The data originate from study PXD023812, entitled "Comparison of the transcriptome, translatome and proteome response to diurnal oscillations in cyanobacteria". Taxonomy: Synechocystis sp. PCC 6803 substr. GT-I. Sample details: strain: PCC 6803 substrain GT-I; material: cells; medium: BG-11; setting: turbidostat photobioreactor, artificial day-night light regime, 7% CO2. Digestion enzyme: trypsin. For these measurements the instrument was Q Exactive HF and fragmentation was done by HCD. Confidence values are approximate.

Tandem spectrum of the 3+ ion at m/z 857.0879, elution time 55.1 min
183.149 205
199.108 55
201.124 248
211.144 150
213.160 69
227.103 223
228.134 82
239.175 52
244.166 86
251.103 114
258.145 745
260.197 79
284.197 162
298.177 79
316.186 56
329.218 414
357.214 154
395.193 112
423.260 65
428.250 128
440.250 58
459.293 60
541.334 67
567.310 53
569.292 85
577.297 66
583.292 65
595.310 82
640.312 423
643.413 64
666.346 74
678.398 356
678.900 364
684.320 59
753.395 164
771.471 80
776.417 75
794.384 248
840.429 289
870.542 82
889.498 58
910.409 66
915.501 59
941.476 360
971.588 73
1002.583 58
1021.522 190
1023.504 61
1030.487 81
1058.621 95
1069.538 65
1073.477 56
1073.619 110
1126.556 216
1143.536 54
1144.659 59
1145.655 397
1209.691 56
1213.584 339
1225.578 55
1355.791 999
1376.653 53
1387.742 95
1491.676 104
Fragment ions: 260.197 y2 +IK, 423.260 y3 +Y, 583.292 y4 +C(cam), 640.312 y5 +G, 753.395 y6 +I, 840.429 y7 +S, 941.476 y8 +T, 1069.538 y9 +Q, 1126.556 y10 +G, 1213.584 y11 +S, 1376.653 y12 +Y, 1491.676 y13 +N(deam), 1030.487 y19^2, 1143.536 y21^2 +PE, 284.197 b3 +AVL, 258.145 internal SIG, 395.193 internal PEPA, 440.250 internal PASLA, 569.292 internal PASLAE, 595.310 internal PEPASL
Best match: AVLPEPASLAEN(deam)YSGQTSIGC(cam)YIK (0.95)
Chemical formula: C113H177N27O39S
Theoretical neutral mass: 2568.2418 Da
Matched intensity: 37%